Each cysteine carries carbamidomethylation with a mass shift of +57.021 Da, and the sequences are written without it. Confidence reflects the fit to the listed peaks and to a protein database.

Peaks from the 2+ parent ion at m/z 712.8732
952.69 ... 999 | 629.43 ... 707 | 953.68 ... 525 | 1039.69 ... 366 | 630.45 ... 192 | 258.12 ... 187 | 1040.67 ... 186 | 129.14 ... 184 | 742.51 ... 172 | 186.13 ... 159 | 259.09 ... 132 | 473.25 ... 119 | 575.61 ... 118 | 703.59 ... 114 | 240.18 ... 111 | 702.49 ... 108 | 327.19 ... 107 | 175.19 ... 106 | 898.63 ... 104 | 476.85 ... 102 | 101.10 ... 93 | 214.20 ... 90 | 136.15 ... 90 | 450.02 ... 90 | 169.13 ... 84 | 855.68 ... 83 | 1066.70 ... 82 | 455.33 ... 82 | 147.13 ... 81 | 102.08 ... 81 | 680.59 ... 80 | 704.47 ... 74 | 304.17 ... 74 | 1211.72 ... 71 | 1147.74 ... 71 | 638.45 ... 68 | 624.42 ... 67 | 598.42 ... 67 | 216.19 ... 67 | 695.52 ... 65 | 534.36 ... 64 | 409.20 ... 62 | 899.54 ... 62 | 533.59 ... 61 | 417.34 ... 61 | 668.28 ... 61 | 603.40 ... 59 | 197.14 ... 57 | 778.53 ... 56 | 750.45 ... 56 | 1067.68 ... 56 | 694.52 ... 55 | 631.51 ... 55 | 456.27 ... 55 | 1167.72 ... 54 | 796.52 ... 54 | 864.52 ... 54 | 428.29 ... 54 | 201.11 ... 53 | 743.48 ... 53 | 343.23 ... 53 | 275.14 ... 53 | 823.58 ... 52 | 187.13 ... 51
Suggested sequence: GAEQSPLLPEVER
Match confidence: 99%
Molecular formula: C61H101N17O22 | Mass error: +0.8 ppm | Explained intensity: 61% | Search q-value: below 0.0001 | Order taken from the database: G1-A2, P9-V11
Explained peaks:
952.69 ... 999 y8 | 629.43 ... 707 y5 | 953.68 ... 525 y8 M+1 | 1039.69 ... 366 y9 | 630.45 ... 192 y5 M+1 | 258.12 ... 187 b3 | 1040.67 ... 186 y9 M+1 | 129.14 ... 184 b2 | 742.51 ... 172 y6 | 186.13 ... 159 n/a | 259.09 ... 132 n/a | 473.25 ... 119 b5 | 575.61 ... 118 y10-H2O++ | 703.59 ... 114 n/a | 240.18 ... 111 b3-H2O | 702.49 ... 108 n/a | 327.19 ... 107 n/a | 175.19 ... 106 y1 | 898.63 ... 104 n/a | 476.85 ... 102 y8++ | 101.10 ... 93 a2 | 214.20 ... 90 n/a | 136.15 ... 90 n/a | 450.02 ... 90 n/a | 169.13 ... 84 n/a | 855.68 ... 83 y7 | 1066.70 ... 82 n/a | 455.33 ... 82 b5-H2O | 147.13 ... 81 n/a | 102.08 ... 81 n/a | 680.59 ... 80 n/a | 704.47 ... 74 n/a | 304.17 ... 74 y2 | 1211.72 ... 71 n/a | 1147.74 ... 71 n/a | 638.45 ... 68 n/a | 624.42 ... 67 n/a | 598.42 ... 67 n/a | 216.19 ... 67 n/a | 695.52 ... 65 n/a | 534.36 ... 64 n/a | 409.20 ... 62 n/a | 899.54 ... 62 n/a | 533.59 ... 61 n/a | 417.34 ... 61 n/a | 668.28 ... 61 n/a | 603.40 ... 59 n/a | 197.14 ... 57 n/a | 778.53 ... 56 b8-H2O | 750.45 ... 56 n/a | 1067.68 ... 56 n/a | 694.52 ... 55 n/a | 631.51 ... 55 n/a | 456.27 ... 55 n/a | 1167.72 ... 54 y10 | 796.52 ... 54 b8 | 864.52 ... 54 n/a | 428.29 ... 54 y7++ | 201.11 ... 53 n/a | 743.48 ... 53 y6 M+1 | 343.23 ... 53 n/a | 275.14 ... 53 n/a | 823.58 ... 52 n/a | 187.13 ... 51 n/a

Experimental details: The sample was obtained from Toxoplasma gondii. The peptides result from digestion with trypsin. The instrument in this experiment was Orbitrap Eclipse. Fragment tolerance: 0.5 m/z.